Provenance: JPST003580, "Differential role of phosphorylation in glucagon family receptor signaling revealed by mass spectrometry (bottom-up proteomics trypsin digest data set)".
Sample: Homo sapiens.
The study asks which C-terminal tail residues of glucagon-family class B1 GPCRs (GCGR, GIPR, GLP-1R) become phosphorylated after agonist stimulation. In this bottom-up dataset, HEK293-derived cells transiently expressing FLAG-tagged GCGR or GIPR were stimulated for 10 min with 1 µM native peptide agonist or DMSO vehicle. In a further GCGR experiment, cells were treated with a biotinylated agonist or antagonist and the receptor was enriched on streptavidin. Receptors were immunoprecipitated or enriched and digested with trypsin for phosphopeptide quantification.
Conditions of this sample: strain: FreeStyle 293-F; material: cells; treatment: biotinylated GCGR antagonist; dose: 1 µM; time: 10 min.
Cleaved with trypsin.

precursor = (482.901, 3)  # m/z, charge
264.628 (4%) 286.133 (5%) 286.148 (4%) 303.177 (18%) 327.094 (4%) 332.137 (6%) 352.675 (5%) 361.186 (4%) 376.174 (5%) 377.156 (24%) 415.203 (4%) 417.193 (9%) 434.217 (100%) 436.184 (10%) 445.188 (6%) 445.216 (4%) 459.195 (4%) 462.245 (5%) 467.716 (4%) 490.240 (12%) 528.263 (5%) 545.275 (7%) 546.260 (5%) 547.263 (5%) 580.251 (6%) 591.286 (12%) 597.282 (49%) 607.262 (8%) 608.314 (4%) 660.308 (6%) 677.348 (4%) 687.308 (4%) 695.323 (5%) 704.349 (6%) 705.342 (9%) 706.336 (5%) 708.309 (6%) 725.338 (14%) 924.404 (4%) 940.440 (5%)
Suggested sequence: QAH[+57.0215]LTNQYMQR (confidence 0.50) / [+57.0215]-QAHLTNQYMQR (confidence 0.15) / another sequence or form (confidence 0.35)
The site of the modification is ambiguous.
Precursor neutral mass: 1445.681 Da
What each peak is (top candidate):
264.628 (4%)(unassigned) 286.133 (5%)(unassigned) 286.148 (4%)(y2-NH3+) 303.177 (18%)(y2+) 327.094 (4%)(unassigned) 332.137 (6%)(unassigned) 352.675 (5%)(b6-H2O++) 361.186 (4%)(unassigned) 376.174 (5%)(b3-H2O+) 377.156 (24%)(b3-NH3+) 415.203 (4%)(unassigned) 417.193 (9%)(y3-NH3+) 434.217 (100%)(y3+) 436.184 (10%)(unassigned) 445.188 (6%)(unassigned) 445.216 (4%)(unassigned) 459.195 (4%)(unassigned) 462.245 (5%)(unassigned) 467.716 (4%)(unassigned) 490.240 (12%)(b4-NH3+) 528.263 (5%)(unassigned) 545.275 (7%)(unassigned) 546.260 (5%)(unassigned) 547.263 (5%)(unassigned) 580.251 (6%)(y4-NH3+) 591.286 (12%)(b5-NH3+) 597.282 (49%)(y4+) 607.262 (8%)(unassigned) 608.314 (4%)(b5+) 660.308 (6%)(unassigned) 677.348 (4%)(unassigned) 687.308 (4%)(unassigned) 695.323 (5%)(unassigned) 704.349 (6%)(b6-H2O+) 705.342 (9%)(unassigned) 706.336 (5%)(unassigned) 708.309 (6%)(y5-NH3+) 725.338 (14%)(y5+) 924.404 (4%)(unassigned) 940.440 (5%)(unassigned)